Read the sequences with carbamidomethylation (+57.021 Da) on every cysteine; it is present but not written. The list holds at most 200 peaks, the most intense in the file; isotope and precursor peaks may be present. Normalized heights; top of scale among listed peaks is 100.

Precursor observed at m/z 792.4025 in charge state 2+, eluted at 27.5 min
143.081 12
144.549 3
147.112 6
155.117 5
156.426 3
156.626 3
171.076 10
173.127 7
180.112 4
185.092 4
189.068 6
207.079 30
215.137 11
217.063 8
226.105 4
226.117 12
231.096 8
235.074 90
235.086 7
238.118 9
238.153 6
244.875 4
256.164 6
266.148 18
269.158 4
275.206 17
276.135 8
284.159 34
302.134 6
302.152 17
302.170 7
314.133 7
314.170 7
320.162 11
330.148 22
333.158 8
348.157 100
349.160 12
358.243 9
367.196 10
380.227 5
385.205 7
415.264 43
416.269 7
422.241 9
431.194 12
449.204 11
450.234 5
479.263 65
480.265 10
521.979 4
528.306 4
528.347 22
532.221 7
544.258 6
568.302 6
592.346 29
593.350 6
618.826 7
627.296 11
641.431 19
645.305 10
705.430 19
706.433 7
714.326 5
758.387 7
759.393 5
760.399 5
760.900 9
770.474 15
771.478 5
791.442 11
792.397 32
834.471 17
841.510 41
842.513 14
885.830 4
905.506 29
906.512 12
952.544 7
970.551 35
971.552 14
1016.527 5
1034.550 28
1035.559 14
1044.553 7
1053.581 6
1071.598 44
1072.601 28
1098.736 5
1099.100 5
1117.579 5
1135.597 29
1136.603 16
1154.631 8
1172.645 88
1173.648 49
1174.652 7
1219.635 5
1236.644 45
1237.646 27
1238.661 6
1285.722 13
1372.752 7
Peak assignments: 147.112 is y1 +K | 275.206 is y2 +K | 422.241 is y3 +M[Oxidation] | 479.263 is y4 +G | 592.346 is y5 +I | 705.430 is y6 +L | 834.471 is y7 +E | 905.506 is y8 +A | 1034.550 is y9 +E | 1135.597 is y10 +T | 568.302 is y10++ | 1236.644 is y11 +T | 618.826 is y11++ | 235.074 is b2 +M[Oxidation]S | 348.157 is b3 +I | 449.204 is b4 +T | 358.243 is y3-CH4SO | 415.264 is y4-CH4SO | 528.347 is y5-CH4SO | 641.431 is y6-CH4SO | 770.474 is y7-CH4SO | 841.510 is y8-CH4SO | 970.551 is y9-CH4SO | 1071.598 is y10-CH4SO | 1117.579 is y10-H2O | 1172.645 is y11-CH4SO | 1285.722 is y12-CH4SO | 171.076 is b2-CH4SO | 217.063 is b2-H2O | 284.159 is b3-CH4SO | 330.148 is b3-H2O | 385.205 is b4-CH4SO | 431.194 is b4-H2O | 207.079 is a2 | 320.162 is a3 | 760.399 is precursor-CH4SO++ | 792.397 is precursor++ | 215.137 is IT internal | 231.096 is TE internal | 276.135 is M[Oxidation]K internal | 302.134 is TEA internal | 302.170 is SIT internal | 314.170 is AEL internal | 333.158 is GM[Oxidation]K internal | 349.160 is b3 M+1 | 416.269 is y4-CH4SO M+1 | 480.265 is y4 M+1 | 593.350 is y5 M+1 | 706.433 is y6 M+1 | 760.900 is precursor-CH4SO++ M+1 | 771.478 is y7-CH4SO M+1 | 842.513 is y8-CH4SO M+1 | 906.512 is y8 M+1 | 971.552 is y9-CH4SO M+1 | 1035.559 is y9 M+1 | 1072.601 is y10-CH4SO M+1 | 1136.603 is y10 M+1 | 1173.648 is y11-CH4SO M+1 | 1174.652 is y11-CH4SO M+2 | 1237.646 is y11 M+1
First choice: M[Oxidation]SITTEAELIGM[Oxidation]KK
Probability correct: 0.99
Could also be: none close
Modified residues: oxidation on M1 and oxidation on M12 | Chemical formula: C66H118N16O24S2 | Error: -2.6 ppm | Protein match: Methionine aminopeptidase (map, A5FNM5) | Location: 1-14 | Organism: Flavobacterium johnsoniae | Stretches of unproven order: M1-S2

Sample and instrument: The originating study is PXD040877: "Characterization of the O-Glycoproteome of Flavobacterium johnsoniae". Taxon: Flavobacterium johnsoniae UW101. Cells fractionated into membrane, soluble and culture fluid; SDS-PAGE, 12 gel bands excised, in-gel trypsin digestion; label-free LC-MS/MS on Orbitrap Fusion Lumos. Recorded for this sample: strain: UW101; material: soluble fraction; extract: SDS-PAGE gel bands, trypsin digest. The peptides result from digestion with trypsin. The mass spectrometer was Orbitrap Fusion Lumos.